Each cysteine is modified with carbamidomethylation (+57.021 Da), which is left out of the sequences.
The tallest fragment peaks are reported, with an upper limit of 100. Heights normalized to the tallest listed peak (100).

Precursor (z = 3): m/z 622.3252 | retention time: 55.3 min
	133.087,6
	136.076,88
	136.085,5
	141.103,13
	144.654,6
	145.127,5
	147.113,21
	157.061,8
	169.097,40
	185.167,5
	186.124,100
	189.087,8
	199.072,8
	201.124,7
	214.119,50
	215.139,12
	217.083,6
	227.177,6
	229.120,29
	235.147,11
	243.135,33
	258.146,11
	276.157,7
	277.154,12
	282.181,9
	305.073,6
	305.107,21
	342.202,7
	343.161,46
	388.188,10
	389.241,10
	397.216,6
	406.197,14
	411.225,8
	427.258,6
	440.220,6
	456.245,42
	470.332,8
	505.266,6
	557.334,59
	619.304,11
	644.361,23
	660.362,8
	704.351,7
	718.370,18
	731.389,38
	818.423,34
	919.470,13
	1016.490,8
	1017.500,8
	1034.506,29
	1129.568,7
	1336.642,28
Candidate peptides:
- NVELYVLDTSSSPALEK - almost certain
Theoretical neutral mass: 1863.9466 Da
Intensity explained: 85%
Organism: Sordaria macrospora
Observed mass: 1863.954 Da
Peak identities: 136.076 is Y immonium, 141.103 is internal-PA-CO, 147.113 is y1, 169.097 is internal-PA, 186.124 is a2, 189.087 is internal-TS, 199.072 is internal-DT-H2O, 201.124 is internal-VE-CO, 214.119 is b2, 215.139 is internal-EL-CO, 217.083 is internal-DT, 229.120 is internal-VE, 243.135 is internal-EL, 258.146 is y2-H2O, 276.157 is y2, 277.154 is internal-LY, 282.181 is internal-PAL, 342.202 is internal-VEL, 343.161 is b3, 388.188 is internal-ELY-H2O, 389.241 is y3, 406.197 is internal-ELY, 411.225 is internal-PALE, 456.245 is b4, 505.266 is internal-VELY, 557.334 is y5, 619.304 is b5, 644.361 is y6, 718.370 is b6, 731.389 is y7, 818.423 is y8, 919.470 is y9, 1016.490 is y10-H2O, 1017.500 is y10-H2O isotope, 1034.506 is y10, 1129.568 is y11-H2O

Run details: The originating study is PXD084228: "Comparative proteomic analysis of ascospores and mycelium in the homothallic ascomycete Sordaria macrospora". organism=Sordaria macrospora. The sample: genotype: wild type; medium: SWG medium. The sample was digested using trypsin. Acquisition details: instrument Q Exactive HF, fragmentation HCD.